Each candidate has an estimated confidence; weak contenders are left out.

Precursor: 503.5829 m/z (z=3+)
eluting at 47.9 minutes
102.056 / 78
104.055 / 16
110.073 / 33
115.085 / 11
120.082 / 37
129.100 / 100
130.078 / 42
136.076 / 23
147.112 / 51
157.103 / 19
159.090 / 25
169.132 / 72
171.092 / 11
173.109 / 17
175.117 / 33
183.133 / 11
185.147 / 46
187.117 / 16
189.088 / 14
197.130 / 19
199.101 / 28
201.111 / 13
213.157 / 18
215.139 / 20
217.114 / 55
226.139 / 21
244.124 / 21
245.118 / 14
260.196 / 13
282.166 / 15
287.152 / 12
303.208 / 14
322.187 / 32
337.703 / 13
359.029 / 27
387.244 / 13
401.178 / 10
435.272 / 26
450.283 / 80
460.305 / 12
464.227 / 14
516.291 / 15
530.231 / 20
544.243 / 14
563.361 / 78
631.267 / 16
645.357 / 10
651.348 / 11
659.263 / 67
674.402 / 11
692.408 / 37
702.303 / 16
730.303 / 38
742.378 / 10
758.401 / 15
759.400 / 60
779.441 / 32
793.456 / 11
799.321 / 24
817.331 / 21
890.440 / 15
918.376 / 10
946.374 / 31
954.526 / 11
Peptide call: DEREEASEIFRK
Reliability: 0.99
Modified residues: none
Formula: C63H101N19O24
Mass error: +0.1 ppm
Intensity explained: 38%
Bonds covered: 7 of 11
Measured neutral mass: 1507.727 Da
Stretches of unproven order: D1-R3, F10-R11
Fragment ions: 147.112 is y1, 450.283 is y3, 563.361 is y4, 692.408 is y5, 779.441 is y6, 401.178 is b3, 659.263 is b5, 730.303 is b6, 817.331 is b7, 946.374 is b8, 674.402 is y5-H2O, 337.703 is y5-H2O++, 799.321 is b7-H2O, 631.267 is a5, 702.303 is a6, 918.376 is a8, 102.056 is immonium E, 120.082 is immonium F

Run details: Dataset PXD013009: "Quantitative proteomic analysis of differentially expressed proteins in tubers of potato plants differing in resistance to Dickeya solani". Sample from Solanum tuberosum. The sample: material: tuber tissue. Proteolysis was carried out with trypsin. The peptides were measured on Q Exactive.